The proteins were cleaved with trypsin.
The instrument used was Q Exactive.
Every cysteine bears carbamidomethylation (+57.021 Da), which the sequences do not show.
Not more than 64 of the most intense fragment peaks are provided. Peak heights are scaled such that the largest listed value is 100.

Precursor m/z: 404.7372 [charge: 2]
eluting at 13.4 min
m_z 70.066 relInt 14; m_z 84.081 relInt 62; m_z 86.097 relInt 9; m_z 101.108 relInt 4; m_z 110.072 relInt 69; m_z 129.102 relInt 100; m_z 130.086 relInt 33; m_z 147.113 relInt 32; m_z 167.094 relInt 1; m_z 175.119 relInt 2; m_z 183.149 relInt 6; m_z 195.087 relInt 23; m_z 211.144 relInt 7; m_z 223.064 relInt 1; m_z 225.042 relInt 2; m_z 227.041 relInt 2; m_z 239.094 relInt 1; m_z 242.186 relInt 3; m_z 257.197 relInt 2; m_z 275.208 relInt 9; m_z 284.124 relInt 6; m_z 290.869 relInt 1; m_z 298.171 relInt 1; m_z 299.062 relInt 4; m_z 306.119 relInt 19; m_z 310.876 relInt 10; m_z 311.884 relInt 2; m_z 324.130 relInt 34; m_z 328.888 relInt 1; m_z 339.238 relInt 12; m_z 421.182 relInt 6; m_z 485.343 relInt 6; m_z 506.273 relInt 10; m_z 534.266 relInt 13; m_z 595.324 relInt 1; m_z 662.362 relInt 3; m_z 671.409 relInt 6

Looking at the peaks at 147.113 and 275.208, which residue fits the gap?
Here the gap is 128.095, a match for lysine (K) with its residue mass of 128.095.

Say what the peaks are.
y(1) +K at 147.113; y(2) +K at 275.208; y(4) +PL at 485.343; y(6) +GE at 671.409; b(2) +HG at 195.087; b(3) +E at 324.130; b(4) +P at 421.182; b(5) +L at 534.266; b(6) +K at 662.362; y(1)-H2O at 129.102; y(1)-NH3 at 130.086; y(2)-H2O at 257.197; b(3)-H2O at 306.119; a(2) at 167.094; a(5) at 506.273; int PL-CO at 183.149; int PL at 211.144; int LK at 242.186; int GEP at 284.124; int PLK at 339.238; imm. P at 70.066; imm. K-NH3 at 84.081; imm. L/I at 86.097; imm. K at 101.108; imm. H at 110.072

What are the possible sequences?
HGEPLKK
Est. probability: 99%

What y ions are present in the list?
y1, y2, y4 and y6.